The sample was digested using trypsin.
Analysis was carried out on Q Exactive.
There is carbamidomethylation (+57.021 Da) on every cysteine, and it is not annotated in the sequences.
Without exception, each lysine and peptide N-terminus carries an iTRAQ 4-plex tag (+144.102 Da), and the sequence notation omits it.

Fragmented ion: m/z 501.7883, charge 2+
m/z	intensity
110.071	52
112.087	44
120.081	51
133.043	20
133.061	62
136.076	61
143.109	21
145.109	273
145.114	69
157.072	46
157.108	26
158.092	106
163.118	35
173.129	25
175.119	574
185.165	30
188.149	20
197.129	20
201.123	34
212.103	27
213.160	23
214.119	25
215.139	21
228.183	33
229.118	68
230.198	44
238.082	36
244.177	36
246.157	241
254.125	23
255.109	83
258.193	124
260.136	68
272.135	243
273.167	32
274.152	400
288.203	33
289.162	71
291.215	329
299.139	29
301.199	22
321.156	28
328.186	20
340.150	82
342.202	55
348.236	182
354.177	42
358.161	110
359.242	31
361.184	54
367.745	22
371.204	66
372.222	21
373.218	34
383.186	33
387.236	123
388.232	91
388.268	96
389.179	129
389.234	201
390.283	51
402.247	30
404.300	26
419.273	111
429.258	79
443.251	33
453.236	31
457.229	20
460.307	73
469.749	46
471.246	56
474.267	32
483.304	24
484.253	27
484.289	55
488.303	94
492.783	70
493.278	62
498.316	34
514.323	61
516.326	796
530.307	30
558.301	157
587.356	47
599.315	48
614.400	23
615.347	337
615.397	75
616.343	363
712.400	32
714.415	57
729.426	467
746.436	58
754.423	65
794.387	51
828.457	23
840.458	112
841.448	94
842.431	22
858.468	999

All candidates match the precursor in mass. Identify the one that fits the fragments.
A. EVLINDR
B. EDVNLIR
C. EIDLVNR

Choose C, EIDLVNR.

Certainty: 90%
Matched peaks: 175.119 y1; 289.162 y2; 388.232 y3; 616.343 y5; 729.426 y6; 274.152 b1; 387.236 b2; 615.347 b4; 714.415 b5; 828.457 b6; 157.108 y1-H2O; 158.092 y1-NH3; 272.135 y2-NH3; 371.204 y3-NH3; 483.304 y4-H2O; 484.289 y4-NH3; 599.315 y5-NH3; 712.400 y6-NH3; 484.253 b3-H2O; 246.157 a1; 359.242 a2; 474.267 a3; 587.356 a4; 492.783 prec-H2O++; 493.278 prec-NH3++; 328.186 internal DLV; 342.202 internal IDL; 112.087 immonium R-NH3; 145.109 tag ion